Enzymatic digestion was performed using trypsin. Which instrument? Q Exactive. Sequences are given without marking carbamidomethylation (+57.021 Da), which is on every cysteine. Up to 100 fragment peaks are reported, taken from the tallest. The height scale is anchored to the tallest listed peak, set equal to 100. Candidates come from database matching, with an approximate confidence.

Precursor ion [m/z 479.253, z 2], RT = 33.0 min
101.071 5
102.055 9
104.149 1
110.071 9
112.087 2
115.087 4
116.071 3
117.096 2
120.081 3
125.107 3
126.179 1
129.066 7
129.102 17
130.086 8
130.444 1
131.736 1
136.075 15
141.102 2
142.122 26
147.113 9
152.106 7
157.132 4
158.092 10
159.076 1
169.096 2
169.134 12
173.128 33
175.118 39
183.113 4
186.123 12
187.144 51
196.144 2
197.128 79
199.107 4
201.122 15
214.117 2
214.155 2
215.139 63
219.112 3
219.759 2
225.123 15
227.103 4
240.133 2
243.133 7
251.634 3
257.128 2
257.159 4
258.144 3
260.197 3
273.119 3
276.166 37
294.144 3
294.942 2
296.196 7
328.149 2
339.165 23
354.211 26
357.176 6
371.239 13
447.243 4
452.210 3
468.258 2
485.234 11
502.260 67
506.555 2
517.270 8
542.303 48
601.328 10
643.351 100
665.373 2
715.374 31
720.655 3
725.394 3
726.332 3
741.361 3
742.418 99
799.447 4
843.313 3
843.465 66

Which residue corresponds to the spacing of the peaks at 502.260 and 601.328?
The residue mass of valine (V) is 99.068, which matches the gap of 99.068.

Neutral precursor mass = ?
956.491 Da, which is the difference m/z − 1.00728 multiplied by 2.

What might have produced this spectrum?
EINVPETR
Confidence in the match: 98%
Also possible: none

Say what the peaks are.
- 102.06: a1
- 112.09: immonium R-NH3
- 158.09: y1-NH3
- 175.12: y1
- 215.14: a2
- 225.12: b2-H2O
- 243.13: b2
- 251.63: y4^2
- 276.17: y2
- 328.15: int. PET
- 339.17: b3-H2O
- 357.18: b3
- 485.23: y4-NH3
- 502.26: y4
- 601.33: y5
- 715.37: y6
Probably mixed in: ITVTGNPVR (2+), giving y3 371.24, y5 542.30, y6 643.35, y7 742.42, y8 843.47